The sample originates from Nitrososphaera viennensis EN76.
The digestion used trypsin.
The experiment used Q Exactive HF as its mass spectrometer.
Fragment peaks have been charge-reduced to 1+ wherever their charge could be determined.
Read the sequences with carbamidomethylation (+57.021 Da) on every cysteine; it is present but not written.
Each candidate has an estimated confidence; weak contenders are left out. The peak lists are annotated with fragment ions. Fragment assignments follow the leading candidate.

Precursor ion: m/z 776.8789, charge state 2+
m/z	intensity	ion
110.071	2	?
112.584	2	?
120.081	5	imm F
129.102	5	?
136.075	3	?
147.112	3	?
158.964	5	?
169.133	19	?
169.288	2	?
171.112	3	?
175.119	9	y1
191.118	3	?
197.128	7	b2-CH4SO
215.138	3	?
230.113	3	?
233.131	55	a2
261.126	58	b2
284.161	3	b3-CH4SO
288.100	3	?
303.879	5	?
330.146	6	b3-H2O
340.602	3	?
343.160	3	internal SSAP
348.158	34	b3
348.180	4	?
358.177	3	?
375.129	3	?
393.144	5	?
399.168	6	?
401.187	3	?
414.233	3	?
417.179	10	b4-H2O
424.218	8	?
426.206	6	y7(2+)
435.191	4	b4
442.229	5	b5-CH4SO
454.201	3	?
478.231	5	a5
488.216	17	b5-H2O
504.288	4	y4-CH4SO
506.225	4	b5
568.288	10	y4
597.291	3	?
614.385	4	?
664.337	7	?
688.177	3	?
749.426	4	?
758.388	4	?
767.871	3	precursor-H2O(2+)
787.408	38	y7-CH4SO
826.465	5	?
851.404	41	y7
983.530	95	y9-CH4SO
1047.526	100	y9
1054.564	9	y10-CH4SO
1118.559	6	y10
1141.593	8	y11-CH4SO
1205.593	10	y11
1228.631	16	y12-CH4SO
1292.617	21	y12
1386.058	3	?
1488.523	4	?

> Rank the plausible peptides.
M(ox)ISSAPVPADFVM(ox)R (confidence 0.99)

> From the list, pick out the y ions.
y1, y4, y7, y9, y10, y11 and y12.

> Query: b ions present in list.
b2, b3, b4 and b5.

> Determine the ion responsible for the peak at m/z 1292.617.
At m/z 1292.617 the ion is y12, which denotes the last 12 residues (SSAPVPADFVMR), charge 1+.